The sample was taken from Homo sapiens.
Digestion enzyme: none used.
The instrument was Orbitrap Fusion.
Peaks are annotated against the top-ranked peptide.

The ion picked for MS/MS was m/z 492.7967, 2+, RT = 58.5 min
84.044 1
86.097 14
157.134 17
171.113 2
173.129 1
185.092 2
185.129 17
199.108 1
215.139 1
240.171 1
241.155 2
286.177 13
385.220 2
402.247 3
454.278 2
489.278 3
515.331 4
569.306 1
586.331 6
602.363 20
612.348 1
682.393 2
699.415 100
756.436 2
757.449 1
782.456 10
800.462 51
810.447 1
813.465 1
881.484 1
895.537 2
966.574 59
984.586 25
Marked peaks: y3 +RNL 402.247, y4 +I 515.331, y5 +S 602.363, y6 +P 699.415, y7 +T 800.462, b2 +AL 185.129, b3 +T 286.177, y3-NH3 385.220, y6-NH3 682.393, y7-H2O 782.456, y8-H2O 895.537, a2 157.134, precursor 984.586, TP-CO internal 171.113, PS internal 185.092, TP internal 199.108, LT internal 215.139, PSIR internal 454.278, Imm-L/I 86.097
Putative peptide: ALTPSIRNL
How sure: confident
Modifications: none
Formula: C43H77N13O13
Precursor mass error: +2.5 ppm
Bond coverage: 5 of 8
Source protein: E3 ubiquitin-protein ligase SIAH2 (SIAH2, O43255)
Residues: 117-125